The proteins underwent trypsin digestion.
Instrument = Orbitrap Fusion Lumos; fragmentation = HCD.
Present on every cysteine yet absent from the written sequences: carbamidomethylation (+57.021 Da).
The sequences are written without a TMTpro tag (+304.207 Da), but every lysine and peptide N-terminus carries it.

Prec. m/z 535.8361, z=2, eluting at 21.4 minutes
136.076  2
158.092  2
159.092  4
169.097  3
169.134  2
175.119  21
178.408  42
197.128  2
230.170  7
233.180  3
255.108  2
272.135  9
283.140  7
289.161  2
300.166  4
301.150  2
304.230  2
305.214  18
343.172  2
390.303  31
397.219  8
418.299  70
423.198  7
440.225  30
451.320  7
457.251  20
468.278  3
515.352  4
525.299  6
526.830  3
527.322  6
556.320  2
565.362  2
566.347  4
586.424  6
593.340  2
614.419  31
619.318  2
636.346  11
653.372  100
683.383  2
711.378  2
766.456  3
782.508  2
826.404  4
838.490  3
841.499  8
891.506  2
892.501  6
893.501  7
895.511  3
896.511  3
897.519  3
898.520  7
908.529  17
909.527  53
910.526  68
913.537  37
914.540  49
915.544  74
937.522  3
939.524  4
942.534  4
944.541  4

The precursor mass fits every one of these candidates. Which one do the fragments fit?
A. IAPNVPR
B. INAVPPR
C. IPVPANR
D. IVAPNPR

C - IPVPANR. Matching b and y ions: 3 for A, 3 for B, 9 for C and 3 for D.

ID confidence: 0.98
Fragment assignments:
| m/z | ion |
|---|---|
| 158.092 | y1-NH3 |
| 169.097 | internal PA |
| 169.134 | internal PV-CO |
| 175.119 | y1 |
| 197.128 | internal PV |
| 272.135 | y2-NH3 |
| 283.140 | internal PAN |
| 289.161 | y2 |
| 305.214 | tag ion |
| 343.172 | y3-NH3 |
| 390.303 | a1 |
| 418.299 | b1 |
| 440.225 | y4-NH3 |
| 457.251 | y4 |
| 515.352 | b2 |
| 526.830 | precursor-H2O^2 |
| 527.322 | precursor-NH3^2 |
| 556.320 | y5 |
| 586.424 | a3 |
| 614.419 | b3 |
| 636.346 | y6-NH3 |
| 653.372 | y6 |
| 782.508 | b5 |